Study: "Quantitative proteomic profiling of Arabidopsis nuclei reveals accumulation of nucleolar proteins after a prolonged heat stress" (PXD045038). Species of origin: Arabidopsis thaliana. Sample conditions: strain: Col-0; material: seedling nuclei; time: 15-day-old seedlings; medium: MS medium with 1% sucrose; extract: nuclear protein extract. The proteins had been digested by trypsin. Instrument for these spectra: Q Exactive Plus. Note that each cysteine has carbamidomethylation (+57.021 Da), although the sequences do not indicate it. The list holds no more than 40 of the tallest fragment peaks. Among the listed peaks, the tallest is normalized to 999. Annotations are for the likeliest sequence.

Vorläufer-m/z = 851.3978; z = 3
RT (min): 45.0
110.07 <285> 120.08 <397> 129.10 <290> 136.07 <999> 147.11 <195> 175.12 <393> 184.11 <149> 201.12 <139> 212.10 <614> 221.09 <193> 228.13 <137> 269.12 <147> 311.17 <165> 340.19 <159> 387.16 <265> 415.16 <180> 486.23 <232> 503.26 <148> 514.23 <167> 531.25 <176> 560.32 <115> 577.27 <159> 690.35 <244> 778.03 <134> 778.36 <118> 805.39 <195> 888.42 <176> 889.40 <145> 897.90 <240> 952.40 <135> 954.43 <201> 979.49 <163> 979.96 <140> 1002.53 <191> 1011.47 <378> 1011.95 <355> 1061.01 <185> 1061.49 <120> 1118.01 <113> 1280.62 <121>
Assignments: y1 175.12; y4 577.27; y5 690.35; y6 805.39; y7 952.40; y14++ 897.90; y15++ 954.43; y16++ 1011.47; y17++ 1061.01; y18++ 1118.01; y19+++ 778.03; b2 221.09; b5 531.25; y7-CH4SO 888.42; y14-NH3++ 889.40; b4-NH3 415.16; b5-NH3 514.23; b17-NH3++ 979.96; a5 503.26; int PN-CO 184.11; int PN 212.10; int NL 228.13; int GPN 269.12; int PNV 311.17; H immonium 110.07; Y immonium 136.07
Ranking:
- YGPNVNLYVDHSQIM[Oxidation]DLECLR (99%)
PTMs: oxidation on M15; Calculated monoisotopic mass: 2551.1835 Da; Precursor error: -4.7 ppm; Intensity explained: 68%; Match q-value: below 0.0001; Observed mass: 2551.172 Da; Stretches of unproven order: Y1-G2, Y8-I14, E18-L20